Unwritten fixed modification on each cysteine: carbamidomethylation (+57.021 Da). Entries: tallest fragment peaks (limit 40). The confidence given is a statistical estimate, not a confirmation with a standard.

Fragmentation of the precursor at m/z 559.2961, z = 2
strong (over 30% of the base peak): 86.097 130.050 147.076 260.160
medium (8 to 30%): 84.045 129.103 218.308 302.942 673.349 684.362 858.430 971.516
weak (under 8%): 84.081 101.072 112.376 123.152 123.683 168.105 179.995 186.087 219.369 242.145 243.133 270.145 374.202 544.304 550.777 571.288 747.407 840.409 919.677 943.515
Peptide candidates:
#1 SSLKGAEGQLQ - 99%
Chemical formula: C46H80N14O18; Backbone bonds with an ion: 5 of 10; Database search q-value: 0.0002; Organism: Homo sapiens; Measured neutral mass: 1116.578 Da
Interpreted peaks:
- 84.045: immonium E-H2O
- 84.081: immonium K-NH3
- 86.097: immonium L/I
- 101.072: immonium Q
- 130.050: y1-NH3
- 147.076: y1
- 186.087: int(GQ)
- 243.133: y2-NH3
- 260.160: y2
- 270.145: b3-H2O
- 544.304: b6
- 550.777: prec-NH3++
- 673.349: b7
- 840.409: b9-H2O
- 858.430: b9
- 943.515: y9
- 971.516: b10

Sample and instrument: The biological material was derived from Homo sapiens. Whole cell NP-40 extracts; FLAG M2 agarose immunoprecipitation; on-bead trypsin digestion after reduction/alkylation; nanoLC C18 25 cm, 50-min gradient; Q Exactive HF data-dependent top10 acquisition, label free. Sample details: strain: HEK293; material: cells; extract: FLAG immunoprecipitation. Protein digestion was performed with trypsin. Acquisition details: instrument Q Exactive HF, fragmentation HCD.